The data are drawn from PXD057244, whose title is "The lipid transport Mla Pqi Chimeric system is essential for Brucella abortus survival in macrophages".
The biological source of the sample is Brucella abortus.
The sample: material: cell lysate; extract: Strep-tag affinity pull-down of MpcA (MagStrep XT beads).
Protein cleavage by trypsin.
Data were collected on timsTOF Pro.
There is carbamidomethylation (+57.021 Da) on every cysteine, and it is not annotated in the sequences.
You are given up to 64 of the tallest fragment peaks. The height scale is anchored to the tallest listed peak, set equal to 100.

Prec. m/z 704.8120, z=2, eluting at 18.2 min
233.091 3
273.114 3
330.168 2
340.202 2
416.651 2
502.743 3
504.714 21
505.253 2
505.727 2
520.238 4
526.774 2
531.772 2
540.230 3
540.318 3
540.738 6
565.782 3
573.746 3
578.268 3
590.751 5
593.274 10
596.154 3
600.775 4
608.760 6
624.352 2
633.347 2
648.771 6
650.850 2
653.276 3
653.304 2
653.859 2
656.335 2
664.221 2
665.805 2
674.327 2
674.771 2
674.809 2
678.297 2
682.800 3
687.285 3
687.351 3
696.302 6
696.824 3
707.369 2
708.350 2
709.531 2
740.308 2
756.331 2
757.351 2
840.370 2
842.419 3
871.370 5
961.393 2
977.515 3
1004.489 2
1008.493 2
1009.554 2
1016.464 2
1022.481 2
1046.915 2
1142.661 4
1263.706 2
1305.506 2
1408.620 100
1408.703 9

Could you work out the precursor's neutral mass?
It is 1407.609 Da, since (m/z − 1.00728) × 2 gives that value.

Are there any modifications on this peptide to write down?
No reportable modification.

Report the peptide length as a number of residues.
Residues: 12.

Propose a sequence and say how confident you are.
1. LDTAHDYMESAR [0.99]

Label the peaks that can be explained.
ion	m/z
b3	330.168
y8++	504.714
y9++	540.230
y10++	590.751
y5	593.274
b11-H2O++	608.760
b6	653.276
p-NH3++	696.302
y6	756.331
y7	871.370
p	1408.620

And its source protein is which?
Two component response regulator (BruAb2_0224, Q579L9), residues 33 to 44.

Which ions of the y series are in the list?
y5, y6, y7, y8, y9 and y10.